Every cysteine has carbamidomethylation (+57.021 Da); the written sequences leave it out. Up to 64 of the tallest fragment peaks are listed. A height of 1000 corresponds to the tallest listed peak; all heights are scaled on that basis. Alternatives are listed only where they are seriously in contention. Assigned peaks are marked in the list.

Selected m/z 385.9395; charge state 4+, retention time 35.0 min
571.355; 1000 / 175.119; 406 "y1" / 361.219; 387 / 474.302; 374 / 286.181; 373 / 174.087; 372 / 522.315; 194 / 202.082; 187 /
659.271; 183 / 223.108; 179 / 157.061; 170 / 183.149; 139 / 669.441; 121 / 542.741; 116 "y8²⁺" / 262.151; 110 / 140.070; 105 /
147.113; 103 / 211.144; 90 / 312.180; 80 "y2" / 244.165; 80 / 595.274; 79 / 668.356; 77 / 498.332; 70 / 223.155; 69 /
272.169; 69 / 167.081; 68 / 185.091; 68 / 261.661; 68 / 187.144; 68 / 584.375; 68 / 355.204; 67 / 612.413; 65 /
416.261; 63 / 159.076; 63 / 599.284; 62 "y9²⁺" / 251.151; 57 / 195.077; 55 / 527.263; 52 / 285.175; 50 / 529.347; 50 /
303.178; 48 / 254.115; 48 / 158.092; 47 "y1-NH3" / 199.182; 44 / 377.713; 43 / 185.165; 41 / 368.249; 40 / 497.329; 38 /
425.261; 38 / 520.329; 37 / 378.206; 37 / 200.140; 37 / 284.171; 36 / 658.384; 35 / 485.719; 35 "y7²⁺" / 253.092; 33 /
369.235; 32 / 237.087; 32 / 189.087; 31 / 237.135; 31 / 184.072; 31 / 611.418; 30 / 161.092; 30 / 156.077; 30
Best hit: ETILNDREEEHR
Reliability: probable, 90%
Also possible: none in contention
Chemical formula: C62H101N21O25; Calculated mass: 1539.7277 Da; Mass error: +0.7 ppm; Share of listed intensity explained: 11%; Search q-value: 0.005; Precursor neutral mass: 1539.729 Da; Stretches of unproven order: E1-I3, D6-E10
Probably co-isolated: NSPLVSR (2+, m/z 386.72): 202.082 b2, 262.151 y2, 361.219 y3, 474.302 y4, 571.355 y5, 658.384 y6

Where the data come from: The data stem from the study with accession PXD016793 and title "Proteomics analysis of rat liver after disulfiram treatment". Sample: Rattus norvegicus. Protein cleavage by trypsin. Instrument used: Q Exactive. Fragmentation used: HCD.